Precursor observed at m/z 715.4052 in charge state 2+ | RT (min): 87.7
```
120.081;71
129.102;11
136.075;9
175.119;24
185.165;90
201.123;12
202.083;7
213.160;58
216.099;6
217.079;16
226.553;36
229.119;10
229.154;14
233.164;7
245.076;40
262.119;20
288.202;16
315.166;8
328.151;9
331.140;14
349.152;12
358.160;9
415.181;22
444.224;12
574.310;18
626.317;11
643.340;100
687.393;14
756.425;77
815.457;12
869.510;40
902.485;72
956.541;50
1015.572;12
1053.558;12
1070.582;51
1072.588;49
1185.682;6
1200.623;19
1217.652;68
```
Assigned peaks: 175.119 y1+; 288.202 y2+; 643.340 y5+; 756.425 y6+; 869.510 y7+; 956.541 y8+; 1070.582 y9+; 1217.652 y10+; 213.160 b2+; 626.317 y5-NH3+; 1053.558 y9-NH3+; 1200.623 y10-NH3+; 185.165 a2+; 201.123 internal SI; 202.083 internal NS; 262.119 internal FN; 315.166 internal NSI; 331.140 internal FNS-H2O; 349.152 internal FNS; 120.081 Imm-F
Candidate: VIFNSILPEELR 99%
Elemental formula: C66H108N16O19 | Monoisotopic mass: 1428.7977 Da | Precursor error: -1.3 ppm | Bond coverage: 8 of 11

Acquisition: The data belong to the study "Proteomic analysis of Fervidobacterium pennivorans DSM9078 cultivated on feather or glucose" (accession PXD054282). The sample was sourced from Fervidobacterium pennivorans DSM 9078. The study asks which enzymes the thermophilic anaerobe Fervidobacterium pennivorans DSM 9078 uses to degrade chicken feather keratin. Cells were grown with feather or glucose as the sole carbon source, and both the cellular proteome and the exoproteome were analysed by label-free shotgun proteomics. Conditions of this sample: strain: DSM 9078; genome: CP003260. Protease used: trypsin. Spectra were acquired on Orbitrap Exploris 480.